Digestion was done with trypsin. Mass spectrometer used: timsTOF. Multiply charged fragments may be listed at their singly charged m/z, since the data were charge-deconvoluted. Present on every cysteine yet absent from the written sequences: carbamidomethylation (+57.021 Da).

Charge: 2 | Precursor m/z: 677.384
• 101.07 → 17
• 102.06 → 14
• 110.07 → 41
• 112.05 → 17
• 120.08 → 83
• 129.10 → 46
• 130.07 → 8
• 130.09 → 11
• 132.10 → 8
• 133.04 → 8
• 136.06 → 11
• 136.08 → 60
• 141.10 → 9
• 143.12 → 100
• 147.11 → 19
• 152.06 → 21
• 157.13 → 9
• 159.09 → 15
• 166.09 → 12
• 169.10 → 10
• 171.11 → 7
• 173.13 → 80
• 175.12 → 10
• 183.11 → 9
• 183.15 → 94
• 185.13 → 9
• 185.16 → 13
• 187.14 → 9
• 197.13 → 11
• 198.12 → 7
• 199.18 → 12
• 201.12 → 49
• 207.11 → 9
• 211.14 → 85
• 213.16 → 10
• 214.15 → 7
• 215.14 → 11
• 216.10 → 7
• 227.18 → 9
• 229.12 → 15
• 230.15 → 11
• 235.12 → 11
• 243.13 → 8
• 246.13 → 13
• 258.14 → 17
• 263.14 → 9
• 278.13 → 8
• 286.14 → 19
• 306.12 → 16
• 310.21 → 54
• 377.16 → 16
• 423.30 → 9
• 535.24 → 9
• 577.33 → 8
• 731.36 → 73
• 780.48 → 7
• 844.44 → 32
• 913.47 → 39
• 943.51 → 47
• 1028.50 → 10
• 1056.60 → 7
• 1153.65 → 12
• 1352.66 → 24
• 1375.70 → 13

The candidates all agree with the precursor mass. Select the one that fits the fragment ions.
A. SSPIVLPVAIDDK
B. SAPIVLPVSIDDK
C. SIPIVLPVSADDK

Answer: C

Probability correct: 0.99
Peak annotations: 173.13 (a2), 731.36 (y7), 310.21 (int PIV), 201.12 (b2), 943.51 (y9), 129.10 (y1-H2O), 844.44 (y8), 147.11 (y1), 258.14 (int VSA), 1153.65 (y11), 130.09 (y1-NH3), 535.24 (y5), 183.11 (b2-H2O), 423.30 (int IPIV), 577.33 (y11 2+), 1056.60 (y10)